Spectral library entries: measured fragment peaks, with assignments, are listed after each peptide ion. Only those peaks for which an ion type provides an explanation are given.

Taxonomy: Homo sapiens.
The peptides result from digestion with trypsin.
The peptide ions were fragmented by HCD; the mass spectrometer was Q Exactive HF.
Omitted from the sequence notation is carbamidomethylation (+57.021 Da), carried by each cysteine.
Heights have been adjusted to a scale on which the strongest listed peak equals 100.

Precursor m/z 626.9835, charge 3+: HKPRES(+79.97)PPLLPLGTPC
-----
| 110.072 | 9 | = H immonium,
| 133.043 | 1 | = C(cam) immonium,
| 179.049 | 18 | = y1,
| 183.150 | 5 | = internal-PL-CO,
| 211.144 | 4 | = internal-PL,
| 248.151 | 3 | = b2-H2O,
| 266.162 | 7 | = b2,
| 268.166 | 3 | = internal-PLG,
| 276.102 | 100 | = y2,
| 359.194 | 2 | = b6-H3PO4^2,
| 369.214 | 4 | = internal-PLGT,
| 377.149 | 2 | = y3,
| 416.160 | 3 | = y4-H2O,
| 421.282 | 2 | = internal-PPLL,
| 512.789 | 1 | = b9-H3PO4^2,
| 561.778 | 3 | = b9^2,
| 569.332 | 4 | = b10-H3PO4^2,
| 617.858 | 1 | = b11-H3PO4^2,
| 618.320 | 12 | = b10^2,
| 620.980 | 3 | = prec-H2O^3,
| 644.309 | 1 | = y6,
| 666.846 | 1 | = b11^2,
| 674.400 | 1 | = b12-H3PO4^2,
| 674.900 | 1 | = b12-H3PO4^2 iso1,
| 702.911 | 3 | = b13-H3PO4^2,
| 717.381 | 8 | = b6-H3PO4,
| 723.388 | 3 | = b12^2,
| 723.888 | 4 | = b12^2 iso1,
| 751.899 | 4 | = b13^2,
| 752.400 | 5 | = b13^2 iso1,
| 753.434 | 8 | = b14-H3PO4^2,
| 793.418 | 8 | = b14-H2O^2,
| 793.919 | 13 | = b14-H2O^2 iso1,
| 798.390 | 1 | = y14-H2O^2,
| 802.423 | 7 | = b14^2,
| 802.925 | 7 | = b14^2 iso1,
| 815.357 | 1 | = b6,
| 1122.547 | 2 | = b9,
| 1137.655 | 2 | = b10-H3PO4,
| 1138.658 | 2 | = b10-H3PO4 iso1,
| 1235.631 | 7 | = b10
-----
Conf.: 99%

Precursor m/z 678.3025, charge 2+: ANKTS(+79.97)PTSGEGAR
-----
| 169.061 | 4 | = b2-NH3,
| 175.119 | 10 | = y1,
| 186.088 | 7 | = b2,
| 243.146 | 6 | = internal-NK,
| 296.172 | 8 | = b3-H2O,
| 297.156 | 17 | = b3-NH3,
| 303.178 | 17 | = y3,
| 314.183 | 18 | = b3,
| 397.220 | 8 | = b4-H2O,
| 415.231 | 19 | = b4,
| 432.220 | 2 | = y4,
| 484.252 | 34 | = b5-H3PO4,
| 489.242 | 12 | = y5,
| 536.774 | 12 | = y11-H3PO4^2,
| 576.274 | 9 | = y6,
| 576.758 | 8 | = y11-H2O^2,
| 582.229 | 10 | = b5,
| 585.762 | 37 | = y11^2,
| 629.314 | 92 | = prec-H3PO4^2,
| 633.780 | 2 | = y12-H2O^2,
| 642.784 | 12 | = y12^2,
| 660.292 | 4 | = y7-NH3,
| 669.297 | 46 | = prec-H2O^2,
| 669.790 | 41 | = prec-NH3^2,
| 756.367 | 5 | = y8-H2O,
| 762.320 | 2 | = b7-H2O,
| 774.376 | 100 | = y8,
| 843.397 | 25 | = y9-H3PO4,
| 923.362 | 5 | = y9-H2O,
| 941.373 | 20 | = y9,
| 944.445 | 38 | = y10-H3PO4,
| 1024.410 | 7 | = y10-H2O,
| 1042.423 | 26 | = y10,
| 1053.424 | 4 | = b10,
| 1072.538 | 3 | = y11-H3PO4,
| 1170.512 | 4 | = y11
-----
Conf.: 99%